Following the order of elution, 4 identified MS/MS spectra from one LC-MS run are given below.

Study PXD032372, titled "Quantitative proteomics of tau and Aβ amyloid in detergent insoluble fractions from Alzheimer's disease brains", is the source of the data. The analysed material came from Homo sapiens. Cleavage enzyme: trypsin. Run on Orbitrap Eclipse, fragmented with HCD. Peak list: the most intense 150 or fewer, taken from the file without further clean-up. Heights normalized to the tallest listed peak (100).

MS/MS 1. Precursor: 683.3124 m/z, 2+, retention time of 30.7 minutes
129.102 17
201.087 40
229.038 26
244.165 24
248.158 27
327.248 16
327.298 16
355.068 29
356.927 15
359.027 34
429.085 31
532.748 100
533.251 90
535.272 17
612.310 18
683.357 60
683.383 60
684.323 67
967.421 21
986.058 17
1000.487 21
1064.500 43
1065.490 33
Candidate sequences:
#1 EATPGEM(+15.99)VSAETK (confidence 0.90)
Annotation: 532.748 is y10^2+, 533.251 is y10^2+ isotope, 1064.500 is y10, 201.087 is b2, 248.158 is y2, 1000.487 is y10-CH4SO, 129.102 is y1-H2O, 535.272 is y5

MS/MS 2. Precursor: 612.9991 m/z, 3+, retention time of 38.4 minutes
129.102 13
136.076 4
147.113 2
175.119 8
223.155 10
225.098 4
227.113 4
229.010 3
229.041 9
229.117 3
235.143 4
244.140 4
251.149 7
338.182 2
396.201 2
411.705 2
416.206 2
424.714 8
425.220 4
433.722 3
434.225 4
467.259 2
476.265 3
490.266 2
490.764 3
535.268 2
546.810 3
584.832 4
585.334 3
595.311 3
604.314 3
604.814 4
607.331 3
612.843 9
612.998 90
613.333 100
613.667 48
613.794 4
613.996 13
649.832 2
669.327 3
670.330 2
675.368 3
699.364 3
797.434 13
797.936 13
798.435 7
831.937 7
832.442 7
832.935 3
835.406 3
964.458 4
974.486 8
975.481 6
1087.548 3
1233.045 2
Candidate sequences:
#1 SRPVVITC(+57.02)VRPGGPADR (confidence 0.90)
Annotation: 613.333 is parent^3+ isotope, 612.998 is parent^3+, 613.667 is parent^3+ 2nd isotope, 797.434 is y15^2+, 797.936 is y15^2+ isotope, 613.996 is parent^3+ 3rd isotope, 175.119 is y1, 832.442 is b16^2+ isotope, 831.937 is b16^2+, 798.435 is y15^2+ 2nd isotope, 244.140 is b2, 227.113 is b2-NH3, 584.832 is b10^2+, 669.327 is y7, 699.364 is y13^2+, 585.334 is b10^2+ isotope, 416.206 is C(+57.02)VR internal, 670.330 is y7 isotope, 649.832 is y12^2+

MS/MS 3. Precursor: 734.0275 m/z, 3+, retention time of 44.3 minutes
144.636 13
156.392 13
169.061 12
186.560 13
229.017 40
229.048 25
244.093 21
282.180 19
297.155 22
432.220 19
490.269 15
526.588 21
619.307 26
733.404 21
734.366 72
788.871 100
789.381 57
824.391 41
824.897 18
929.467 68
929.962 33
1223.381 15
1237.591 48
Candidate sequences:
#1 EGGVPLAPNQPVHGTQADQER (confidence 0.90)
Annotation: 788.871 is y14^2+, 929.467 is y17^2+, 1237.591 is y11, 824.391 is y15^2+, 929.962 is y17^2+ isotope, 619.307 is y11^2+, 244.093 is b3, 432.220 is y3, 282.180 is PLA internal, 824.897 is y15^2+ isotope, 169.061 is b2-H2O

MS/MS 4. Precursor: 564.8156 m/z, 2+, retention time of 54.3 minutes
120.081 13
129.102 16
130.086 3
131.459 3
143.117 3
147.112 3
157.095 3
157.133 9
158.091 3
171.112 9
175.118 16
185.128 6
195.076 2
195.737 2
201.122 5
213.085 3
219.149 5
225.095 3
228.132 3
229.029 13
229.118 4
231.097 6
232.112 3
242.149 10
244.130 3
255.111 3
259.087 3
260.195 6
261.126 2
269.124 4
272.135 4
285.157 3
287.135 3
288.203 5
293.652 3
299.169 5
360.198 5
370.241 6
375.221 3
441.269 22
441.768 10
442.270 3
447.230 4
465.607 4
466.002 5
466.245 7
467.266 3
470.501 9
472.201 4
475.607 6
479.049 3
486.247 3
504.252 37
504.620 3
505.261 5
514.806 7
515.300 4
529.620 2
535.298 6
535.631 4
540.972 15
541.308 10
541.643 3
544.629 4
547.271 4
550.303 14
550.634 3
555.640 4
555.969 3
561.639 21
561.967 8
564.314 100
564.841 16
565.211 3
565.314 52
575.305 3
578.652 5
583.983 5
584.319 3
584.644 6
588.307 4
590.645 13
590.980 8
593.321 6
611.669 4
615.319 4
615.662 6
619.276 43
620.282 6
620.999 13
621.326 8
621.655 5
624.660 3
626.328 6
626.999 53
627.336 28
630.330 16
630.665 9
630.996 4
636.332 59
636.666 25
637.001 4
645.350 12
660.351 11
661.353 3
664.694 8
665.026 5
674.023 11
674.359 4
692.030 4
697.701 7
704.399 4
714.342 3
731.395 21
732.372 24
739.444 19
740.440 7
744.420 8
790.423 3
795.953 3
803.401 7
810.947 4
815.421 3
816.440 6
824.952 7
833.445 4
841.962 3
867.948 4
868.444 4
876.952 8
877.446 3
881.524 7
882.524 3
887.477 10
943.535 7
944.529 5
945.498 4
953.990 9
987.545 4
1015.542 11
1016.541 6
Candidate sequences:
#1 LGAGVAGVEDIK (confidence 0.90)
Annotation: 731.395 is y7, 129.102 is y1-H2O, 660.351 is y6, 1015.542 is y11, 887.477 is y9, 242.149 is b3, 171.112 is b2, 260.195 is y2, 1016.541 is y11 isotope, 299.169 is b4, 375.221 is y3, 661.353 is y6 isotope, 130.086 is y1-NH3, 143.117 is a2, 147.112 is y1, 486.247 is y4-H2O